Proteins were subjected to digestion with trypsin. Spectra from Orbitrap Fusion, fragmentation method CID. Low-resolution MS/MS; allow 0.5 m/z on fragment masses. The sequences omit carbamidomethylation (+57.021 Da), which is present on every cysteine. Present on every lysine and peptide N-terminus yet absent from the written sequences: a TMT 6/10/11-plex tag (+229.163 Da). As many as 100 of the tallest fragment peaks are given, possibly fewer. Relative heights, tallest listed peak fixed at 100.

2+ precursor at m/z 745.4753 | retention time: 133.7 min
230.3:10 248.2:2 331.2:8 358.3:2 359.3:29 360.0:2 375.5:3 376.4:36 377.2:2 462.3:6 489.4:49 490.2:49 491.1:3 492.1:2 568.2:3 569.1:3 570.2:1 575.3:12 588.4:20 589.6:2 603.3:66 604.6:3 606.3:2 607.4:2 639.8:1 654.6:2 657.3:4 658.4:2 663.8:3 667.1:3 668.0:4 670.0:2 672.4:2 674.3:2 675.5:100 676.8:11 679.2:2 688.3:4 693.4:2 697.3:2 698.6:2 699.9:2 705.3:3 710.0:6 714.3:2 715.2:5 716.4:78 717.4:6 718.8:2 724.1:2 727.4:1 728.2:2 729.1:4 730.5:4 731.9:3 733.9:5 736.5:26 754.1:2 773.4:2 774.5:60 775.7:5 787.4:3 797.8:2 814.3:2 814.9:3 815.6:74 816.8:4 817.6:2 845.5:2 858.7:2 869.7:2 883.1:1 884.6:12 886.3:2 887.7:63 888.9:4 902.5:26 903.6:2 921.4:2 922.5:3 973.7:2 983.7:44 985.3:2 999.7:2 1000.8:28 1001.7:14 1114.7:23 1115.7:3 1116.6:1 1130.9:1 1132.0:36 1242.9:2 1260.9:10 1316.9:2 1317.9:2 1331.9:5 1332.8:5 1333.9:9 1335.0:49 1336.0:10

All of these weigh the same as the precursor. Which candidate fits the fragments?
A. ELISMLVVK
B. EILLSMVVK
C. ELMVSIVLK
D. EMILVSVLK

Pick D, EMILVSVLK. Matched ions (b and y): 5 for A, 6 for B, 10 for C and 15 for D.

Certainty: 0.99
Marked peaks: y_4 = 675.5, b_4 = 716.4, b_5 = 815.6, b_3 = 603.3, y_6 = 887.7, y_5 = 774.5, b_2 = 490.2, y_2 = 489.4, b_7-H2O or y_7-NH3 = 983.7, y_1 = 376.4, y_8 = 1132.0, b_1 or y_1-NH3 = 359.3, y_7 = 1000.8, precursor-H2O(2+) = 736.5, b_6 = 902.5, b_8 = 1114.7, y_3 = 588.4, b_6-H2O = 884.6, a_3 = 575.3, a_1 = 331.2, a_2 = 462.3, b_4 13C = 717.4, y_5 13C = 775.7, b_5 13C = 816.8, b_2 13C = 491.1, b_8 13C = 1115.7, b_6 13C = 903.6, y_1 13C = 377.2, y_3 13C = 589.6, a_7 = 973.7